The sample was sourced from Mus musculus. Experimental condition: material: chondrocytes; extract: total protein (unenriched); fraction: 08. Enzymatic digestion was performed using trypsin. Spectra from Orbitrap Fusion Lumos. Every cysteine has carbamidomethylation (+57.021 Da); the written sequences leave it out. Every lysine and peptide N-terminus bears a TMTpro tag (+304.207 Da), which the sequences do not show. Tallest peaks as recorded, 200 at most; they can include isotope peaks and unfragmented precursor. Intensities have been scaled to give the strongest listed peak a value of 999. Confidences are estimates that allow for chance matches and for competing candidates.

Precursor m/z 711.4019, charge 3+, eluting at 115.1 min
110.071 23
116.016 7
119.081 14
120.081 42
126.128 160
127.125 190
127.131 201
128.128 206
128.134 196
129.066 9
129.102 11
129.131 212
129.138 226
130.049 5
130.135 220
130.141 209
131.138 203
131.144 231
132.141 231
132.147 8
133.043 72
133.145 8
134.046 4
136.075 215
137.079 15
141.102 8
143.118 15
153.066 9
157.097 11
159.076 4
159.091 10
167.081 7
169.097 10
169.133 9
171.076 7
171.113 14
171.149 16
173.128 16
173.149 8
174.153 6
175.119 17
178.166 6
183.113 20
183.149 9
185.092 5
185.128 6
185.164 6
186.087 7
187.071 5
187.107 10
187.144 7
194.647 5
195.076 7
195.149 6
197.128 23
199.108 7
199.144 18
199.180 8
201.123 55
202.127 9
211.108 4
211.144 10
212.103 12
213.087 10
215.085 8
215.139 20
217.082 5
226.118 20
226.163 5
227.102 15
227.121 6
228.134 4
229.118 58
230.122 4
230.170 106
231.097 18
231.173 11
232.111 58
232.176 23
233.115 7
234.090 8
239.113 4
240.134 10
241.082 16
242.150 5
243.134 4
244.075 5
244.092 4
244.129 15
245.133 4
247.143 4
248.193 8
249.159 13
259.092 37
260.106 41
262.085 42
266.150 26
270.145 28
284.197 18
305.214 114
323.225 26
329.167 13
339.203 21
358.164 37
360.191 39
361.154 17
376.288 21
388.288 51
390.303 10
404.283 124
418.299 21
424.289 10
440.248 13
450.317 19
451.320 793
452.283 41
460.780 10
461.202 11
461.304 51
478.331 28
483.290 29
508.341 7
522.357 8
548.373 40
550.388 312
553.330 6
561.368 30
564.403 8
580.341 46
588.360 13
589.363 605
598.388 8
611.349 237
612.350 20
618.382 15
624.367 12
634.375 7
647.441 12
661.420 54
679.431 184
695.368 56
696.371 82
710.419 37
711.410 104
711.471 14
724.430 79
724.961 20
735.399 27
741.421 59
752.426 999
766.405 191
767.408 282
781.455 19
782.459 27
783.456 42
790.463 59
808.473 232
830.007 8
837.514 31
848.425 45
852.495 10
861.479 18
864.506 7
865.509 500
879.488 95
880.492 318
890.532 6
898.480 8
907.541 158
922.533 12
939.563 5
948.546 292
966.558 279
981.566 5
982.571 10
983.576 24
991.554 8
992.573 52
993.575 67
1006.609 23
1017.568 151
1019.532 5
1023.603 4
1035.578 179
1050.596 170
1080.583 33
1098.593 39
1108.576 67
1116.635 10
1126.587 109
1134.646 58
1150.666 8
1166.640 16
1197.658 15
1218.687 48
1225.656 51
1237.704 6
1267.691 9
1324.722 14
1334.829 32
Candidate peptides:
- VGQYLTCVVEEVK (confidence 99%)
Cleavages seen: 12 of 12
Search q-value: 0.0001
Taxon: Mus musculus
Matched peaks: 451.320 (y1), 226.163 (y1 2+), 550.388 (y2), 679.431 (y3), 808.473 (y4), 907.541 (y5), 1006.609 (y6), 1166.640 (y7), 1267.691 (y8), 404.283 (b1), 461.304 (b2), 589.363 (b3), 752.426 (b4), 865.509 (b5), 966.558 (b6), 1126.587 (b7), 1225.656 (b8), 1324.722 (b9), 661.420 (y3-H2O), 790.463 (y4-H2O), 735.399 (b4-NH3), 948.546 (b6-H2O), 1108.576 (b7-H2O), 376.288 (a1), 561.368 (a3), 724.430 (a4), 837.514 (a5), 1098.593 (a7), 1197.658 (a8), 171.149 (int(VV-CO)), 186.087 (int(GQ)), 187.144 (int(LT-CO)), 197.128 (int(LT-H2O)), 199.144 (int(VV)), 201.123 (int(VE-CO)), 211.108 (int(VE-H2O)), 215.139 (int(LT)), 229.118 (int(VE)), 231.097 (int(EE-CO)), 232.111 (int(CV-CO)), 234.090 (int(TC-CO)), 241.082 (int(EE-H2O)), 244.075 (int(TC-H2O)), 259.092 (int(EE)), 260.106 (int(CV)), 262.085 (int(TC)), 361.154 (int(TCV)), 133.043 (Imm-C(cam)), 136.075 (Imm-Y), 305.214 (tag ion), 126.128 (reporter ion), 127.125 (reporter ion), 127.131 (reporter ion), 128.128 (reporter ion), 128.134 (reporter ion), 129.131 (reporter ion), 129.138 (reporter ion), 130.135 (reporter ion), 130.141 (reporter ion), 131.138 (reporter ion), 131.144 (reporter ion), 132.141 (reporter ion), 132.147 (reporter ion), 133.145 (reporter ion), 134.046 (Imm-C(cam) isotope), 137.079 (Imm-Y isotope), 202.127 (int(VE-CO) isotope), 230.122 (int(VE) isotope), 233.115 (int(CV-CO) isotope)